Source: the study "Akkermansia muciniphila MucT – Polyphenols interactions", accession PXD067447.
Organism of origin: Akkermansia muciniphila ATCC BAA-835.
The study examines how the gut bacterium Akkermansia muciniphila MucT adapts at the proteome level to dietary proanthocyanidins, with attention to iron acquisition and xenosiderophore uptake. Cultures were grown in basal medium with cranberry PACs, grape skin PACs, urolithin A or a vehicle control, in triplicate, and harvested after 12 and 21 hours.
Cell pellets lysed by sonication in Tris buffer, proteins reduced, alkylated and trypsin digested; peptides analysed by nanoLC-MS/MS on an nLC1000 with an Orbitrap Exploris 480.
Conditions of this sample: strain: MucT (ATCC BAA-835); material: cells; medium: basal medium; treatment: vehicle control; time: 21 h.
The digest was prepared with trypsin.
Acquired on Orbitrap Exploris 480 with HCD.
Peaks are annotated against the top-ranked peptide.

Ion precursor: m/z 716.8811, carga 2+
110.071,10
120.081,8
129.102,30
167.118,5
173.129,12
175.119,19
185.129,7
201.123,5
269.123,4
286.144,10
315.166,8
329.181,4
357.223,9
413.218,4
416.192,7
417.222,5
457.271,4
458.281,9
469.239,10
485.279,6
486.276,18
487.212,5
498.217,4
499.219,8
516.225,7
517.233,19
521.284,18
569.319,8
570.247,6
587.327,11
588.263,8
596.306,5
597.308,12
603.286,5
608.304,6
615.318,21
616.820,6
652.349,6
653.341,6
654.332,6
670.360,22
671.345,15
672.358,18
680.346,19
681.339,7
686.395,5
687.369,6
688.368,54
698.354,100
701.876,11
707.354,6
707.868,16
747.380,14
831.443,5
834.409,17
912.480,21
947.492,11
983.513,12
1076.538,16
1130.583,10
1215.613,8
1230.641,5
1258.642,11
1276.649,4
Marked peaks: {"y1": 175.119, "y4": 521.284, "y6": 747.380, "y7": 834.409, "y8": 947.492, "y9": 1076.538, "y10^2+": 616.820, "b2": 201.123, "b3": 357.223, "b8": 912.480, "b9": 983.513, "b10": 1130.583, "b11": 1258.642, "y10-NH3": 1215.613, "y10-NH3^2+": 608.304, "b4-NH3": 469.239, "a2": 173.129, "a11": 1230.641, "parent-H2O^2+": 707.868, "Imm-F": 120.081}
Assignment: SIREISPEAFQR (prob. 0.99)
Chemical formula: C62H101N19O20 | Precursor error: +0.4 ppm | Matched intensity: 30% | Bond coverage: 9 of 11 | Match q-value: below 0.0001 | From protein: threonine ammonia-lyase (Amuc_0585, B2UPE5) | Residues: 516-527 | Observed mass: 1431.748 Da